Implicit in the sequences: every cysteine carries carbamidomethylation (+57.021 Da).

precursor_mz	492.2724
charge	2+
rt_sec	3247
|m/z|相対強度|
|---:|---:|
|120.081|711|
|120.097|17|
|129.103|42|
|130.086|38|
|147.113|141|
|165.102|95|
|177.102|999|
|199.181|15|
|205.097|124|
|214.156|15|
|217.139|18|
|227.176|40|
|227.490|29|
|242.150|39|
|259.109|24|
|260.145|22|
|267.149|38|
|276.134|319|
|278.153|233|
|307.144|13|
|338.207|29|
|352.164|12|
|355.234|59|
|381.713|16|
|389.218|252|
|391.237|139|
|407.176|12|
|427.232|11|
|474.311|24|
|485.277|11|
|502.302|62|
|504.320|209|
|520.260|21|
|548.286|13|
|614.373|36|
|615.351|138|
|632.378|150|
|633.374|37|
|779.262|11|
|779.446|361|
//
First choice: GFFQLLMK
How sure: 99%
Could also be: n/a
Modified residues: none
Precursor error: -0.8 ppm
Matched intensity: 90%
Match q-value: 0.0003
Source protein: Chromosome 10 C15orf48 homolog (C10H15orf48, A5PK67)
Residues: 2-9
Assigned peaks:
120.081: imm. F
129.103: y1-H2O+
130.086: y1-NH3+
147.113: y1+
177.102: a2+
199.181: internal LL-CO
205.097: b2+
214.156: internal QL-CO
227.176: internal LL
242.150: internal QL
260.145: y2-H2O+
276.134: internal FQ
278.153: y2+
352.164: b3+
355.234: internal QLL
381.713: y6-NH3++
389.218: internal FQL
391.237: y3+
502.302: internal FQLL
504.320: y4+
615.351: y5-NH3+
632.378: y5+
779.446: y6+

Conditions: The sample is from Bos taurus. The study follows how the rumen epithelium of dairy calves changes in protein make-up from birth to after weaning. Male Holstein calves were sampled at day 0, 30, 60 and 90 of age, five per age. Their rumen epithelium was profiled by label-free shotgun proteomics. The sample: strain: Holstein; material: rumen epithelium. Proteolysis was carried out with trypsin. Instrument: Q Exactive HF, HCD.